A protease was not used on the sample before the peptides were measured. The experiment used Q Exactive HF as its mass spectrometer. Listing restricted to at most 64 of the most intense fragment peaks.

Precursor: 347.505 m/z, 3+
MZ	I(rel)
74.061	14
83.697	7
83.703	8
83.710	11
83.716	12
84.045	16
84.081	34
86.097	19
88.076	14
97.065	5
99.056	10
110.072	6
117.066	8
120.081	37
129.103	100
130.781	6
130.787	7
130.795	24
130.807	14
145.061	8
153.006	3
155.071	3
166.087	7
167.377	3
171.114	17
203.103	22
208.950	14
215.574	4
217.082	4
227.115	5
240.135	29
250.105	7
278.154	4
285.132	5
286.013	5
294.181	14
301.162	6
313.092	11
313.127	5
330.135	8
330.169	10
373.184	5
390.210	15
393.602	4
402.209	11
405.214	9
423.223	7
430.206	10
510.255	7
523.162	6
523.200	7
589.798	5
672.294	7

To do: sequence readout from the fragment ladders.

The neutral mass calculated from the precursor m/z 347.505 and charge 3+ is 1039.493 Da.

Beginning at water plus a proton (19.018), read the y ions from the C-terminus:
y1 166.087: +147.069 = F
y2 294.181: +128.094 = K
y3 423.223: +129.042 = E
y4 510.255: +87.032 = S
Last y -> MH+ (whole peptide): 530.25 = an open gap

b series, reading in from the N-terminus, initial value a proton (1.007):
b2 145.061: +144.054 = a gap that could be G + S
b3 301.162: +156.101 = R
b4 430.206: +129.044 = E

Between the cleavages of b 430.206 and y 510.255, by the precursor mass: 101.05 = T

Partial sequence: <144.054>RETSEKF.

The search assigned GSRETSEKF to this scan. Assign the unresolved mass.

144.054 = GS (calculated 144.053)
Peptide mass: 1039.493 Da (calculated).

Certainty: almost certain
Fragment annotation:
imm F 120.081
imm K-NH3 84.081
imm E-H2O 84.045
y2 294.181
imm T 74.061
a4 402.209
b4 430.206
y3-H2O 405.214
a2 117.066
b2 145.061
y1 166.087
y3 423.223
y4 510.255
b3 301.162